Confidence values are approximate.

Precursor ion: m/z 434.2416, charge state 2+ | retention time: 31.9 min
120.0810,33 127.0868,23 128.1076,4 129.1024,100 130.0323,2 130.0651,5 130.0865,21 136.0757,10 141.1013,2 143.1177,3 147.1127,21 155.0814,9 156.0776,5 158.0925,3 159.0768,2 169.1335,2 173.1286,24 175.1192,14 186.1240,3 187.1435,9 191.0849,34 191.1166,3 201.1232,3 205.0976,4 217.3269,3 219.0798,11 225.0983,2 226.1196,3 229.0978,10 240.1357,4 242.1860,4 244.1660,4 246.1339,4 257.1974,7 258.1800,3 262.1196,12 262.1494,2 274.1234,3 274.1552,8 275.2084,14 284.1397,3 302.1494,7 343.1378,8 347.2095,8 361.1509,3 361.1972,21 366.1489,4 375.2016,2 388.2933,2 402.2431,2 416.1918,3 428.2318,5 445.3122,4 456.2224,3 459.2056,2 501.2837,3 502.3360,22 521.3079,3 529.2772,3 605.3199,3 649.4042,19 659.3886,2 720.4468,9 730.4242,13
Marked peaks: 129.1024 y1-H2O+; 191.0849 a2+; 120.0810 imm F; 502.3360 y5+; 130.0865 y1-NH3+; 147.1127 y1+; 649.4042 y6+; 275.2084 y2+; 262.1196 FGG internal; 219.0798 b2+; 720.4468 y7+; 155.0814 b2-CH4SO+; 302.1494 b3-CH4SO+; 257.1974 y2-H2O+; 366.1489 b3+; 445.3122 y4+; 529.2772 b6-CH4SO+; 416.1918 b5-CH4SO+; 258.1800 y2-NH3+; 388.2933 y3+; 375.2016 FGGL internal; 402.2431 prec-CH4SO++
First choice: M[Oxidation]AFGGLKK [very strong, 99%]
Modifications: oxidation on M1; Calculated monoisotopic mass: 866.4684 Da; Precursor mass error: +0.3 ppm; Cleavages seen: 7 of 7; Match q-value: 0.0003; Order not shown by the fragments: none

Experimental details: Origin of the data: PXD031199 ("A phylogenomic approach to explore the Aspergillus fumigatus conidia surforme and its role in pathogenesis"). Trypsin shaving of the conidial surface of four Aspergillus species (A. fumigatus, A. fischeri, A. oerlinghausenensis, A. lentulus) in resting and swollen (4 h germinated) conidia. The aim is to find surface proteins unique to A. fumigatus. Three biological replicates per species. Recorded for this sample: material: conidial surface peptides (trypsin shaving); medium: potato dextrose agar. Proteolytic enzyme: trypsin. Analysis was carried out on Q Exactive HF.